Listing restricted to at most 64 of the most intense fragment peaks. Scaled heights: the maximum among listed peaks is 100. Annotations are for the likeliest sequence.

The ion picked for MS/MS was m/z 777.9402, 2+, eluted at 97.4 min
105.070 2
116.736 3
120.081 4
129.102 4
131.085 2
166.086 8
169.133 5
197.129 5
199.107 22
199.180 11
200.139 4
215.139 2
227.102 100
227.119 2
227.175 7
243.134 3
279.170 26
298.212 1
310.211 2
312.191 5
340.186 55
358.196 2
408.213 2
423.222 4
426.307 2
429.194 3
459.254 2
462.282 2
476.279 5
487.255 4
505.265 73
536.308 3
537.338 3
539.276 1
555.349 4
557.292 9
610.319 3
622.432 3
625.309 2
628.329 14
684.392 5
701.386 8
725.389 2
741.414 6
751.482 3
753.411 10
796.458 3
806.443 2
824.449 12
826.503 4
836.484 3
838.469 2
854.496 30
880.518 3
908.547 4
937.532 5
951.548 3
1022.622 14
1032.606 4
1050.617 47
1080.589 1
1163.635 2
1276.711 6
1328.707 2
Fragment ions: 166.086 y1 +F, 279.170 y2 +L, 408.213 y3 +E, 505.265 y4 +P, 701.386 y6 +PV, 1328.707 y12, 227.175 b2 +LI, 298.212 b3 +A, 426.307 b4 +K, 555.349 b5 +E, 684.392 b6 +E, 741.414 b7 +G, 854.496 b8 +L, 951.548 b9 +P, 476.279 b9++, 1050.617 b10 +V, 1276.711 b12 +PE, 487.255 y4-H2O, 796.458 y7-H2O, 537.338 b5-H2O, 836.484 b8-H2O, 1032.606 b10-H2O, 199.180 a2, 826.503 a8, 1022.622 a10, 169.133 int. PV-CO, 197.129 int. PV, 199.107 int. PE-CO, 200.139 int. AK, 215.139 int. EL-CO, 227.102 int. PE, 243.134 int. EL, 310.211 int. LPV, 340.186 int. PEL, 423.222 int. PVPE, 429.194 int. EEGL, 536.308 int. PVPEL, 120.081 F immonium
Best match: LIAKEEGLPVPELF, 0.99
Elemental formula: C74H119N15O21 | Monoisotopic mass: 1553.8705 Da | Backbone bonds with an ion: 12 of 13 | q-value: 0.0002 | Protein match: Peroxisomal carnitine O-octanoyltransferase (CROT, Q9UKG9) | Residues: 512-525 | Observed mass: 1553.866 Da | Order not fixed by the main ion series: none

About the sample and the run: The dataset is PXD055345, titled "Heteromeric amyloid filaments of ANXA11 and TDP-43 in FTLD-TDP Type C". Derived from Homo sapiens. The sample: material: prefrontal cortex, sarkosyl-insoluble filament extract; clinical group: FTLD-TDP type C; extract: sarkosyl-insoluble, chymotrypsin digest; fraction: 4. The digesting enzyme was chymotrypsin. Precursors were fragmented using HCD; instrument: Q Exactive Plus.